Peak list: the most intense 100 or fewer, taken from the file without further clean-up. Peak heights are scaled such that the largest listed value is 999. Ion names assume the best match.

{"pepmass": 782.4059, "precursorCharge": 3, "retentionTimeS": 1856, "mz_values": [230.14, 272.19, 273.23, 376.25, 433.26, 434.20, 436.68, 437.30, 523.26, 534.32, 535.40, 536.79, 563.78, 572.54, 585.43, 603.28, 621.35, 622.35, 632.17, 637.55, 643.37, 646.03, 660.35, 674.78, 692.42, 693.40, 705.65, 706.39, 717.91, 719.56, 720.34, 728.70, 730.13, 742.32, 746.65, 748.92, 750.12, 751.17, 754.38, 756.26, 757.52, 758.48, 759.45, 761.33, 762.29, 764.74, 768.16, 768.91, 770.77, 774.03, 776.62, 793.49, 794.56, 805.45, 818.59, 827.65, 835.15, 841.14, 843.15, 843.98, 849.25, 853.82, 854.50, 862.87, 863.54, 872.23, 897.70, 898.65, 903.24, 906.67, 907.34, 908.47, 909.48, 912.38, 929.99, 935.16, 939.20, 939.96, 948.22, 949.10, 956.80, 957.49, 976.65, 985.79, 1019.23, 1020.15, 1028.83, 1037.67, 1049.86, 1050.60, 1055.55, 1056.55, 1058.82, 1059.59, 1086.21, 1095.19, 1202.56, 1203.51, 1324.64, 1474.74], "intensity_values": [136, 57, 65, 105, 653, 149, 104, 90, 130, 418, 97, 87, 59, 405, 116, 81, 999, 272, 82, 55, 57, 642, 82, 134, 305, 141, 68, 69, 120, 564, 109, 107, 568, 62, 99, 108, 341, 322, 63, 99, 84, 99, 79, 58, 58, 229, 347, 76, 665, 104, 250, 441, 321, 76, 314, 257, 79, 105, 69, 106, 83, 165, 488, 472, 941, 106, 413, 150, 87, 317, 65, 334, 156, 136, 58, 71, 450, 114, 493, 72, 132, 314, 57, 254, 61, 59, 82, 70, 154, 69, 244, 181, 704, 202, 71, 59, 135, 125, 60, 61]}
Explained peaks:
| m/z | ion |
|---|---|
| 376.25 | y1 |
| 433.26 | y2 |
| 534.32 | y3 |
| 621.35 | y4 |
| 692.42 | y5 |
| 793.49 | y6 |
| 908.47 | y7 |
| 1055.55 | y8 |
| 1202.56 | y9 |
| 912.38 | y15^2 |
| 523.26 | b2 |
| 660.35 | b3 |
| 757.52 | b4 |
| 436.68 | b5^2 |
| 536.79 | b7^2 |
| 572.54 | b8^2 |
| 646.03 | b9^2 |
| 719.56 | b10^2 |
| 827.65 | b12^2 |
| 862.87 | b13^2 |
| 906.67 | b14^2 |
| 956.80 | b15^2 |
| 985.79 | b16^2 |
| 643.37 | b3-17 |
| 818.59 | b12-18^2 |
| 976.65 | b16-18^2 |
| 434.20 | y2 M+1 |
| 535.40 | y3 M+1 |
| 622.35 | y4 M+1 |
| 693.40 | y5 M+1 |
| 909.48 | y7 M+1 |
| 1056.55 | y8 M+1 |
| 1203.51 | y9 M+1 |
Putative peptide: [+229.1629]-HRHPDEAAFFDTASTGK[+229.1629] (almost certain)
Modified residues: a TMT 6/10/11-plex tag on the N-terminus and a TMT 6/10/11-plex tag on K17
Formula: C98[13C]8H159N27[15N]2O31
Share of listed intensity explained: 44%
Protein: Fibrinogen alpha chain (FGA, P02671)
Location: 511-527
Order taken from the database: H1-R2, E6-A7

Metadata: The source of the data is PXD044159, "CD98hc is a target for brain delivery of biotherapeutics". Biological source: Homo sapiens. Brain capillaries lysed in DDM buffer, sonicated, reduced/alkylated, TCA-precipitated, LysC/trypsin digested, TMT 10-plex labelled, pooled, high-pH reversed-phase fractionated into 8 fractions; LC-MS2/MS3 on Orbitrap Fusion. The protease here was trypsin. Recorded with CID fragmentation (instrument: Orbitrap Fusion). MS2 resolution: low (0.5 m/z tolerance).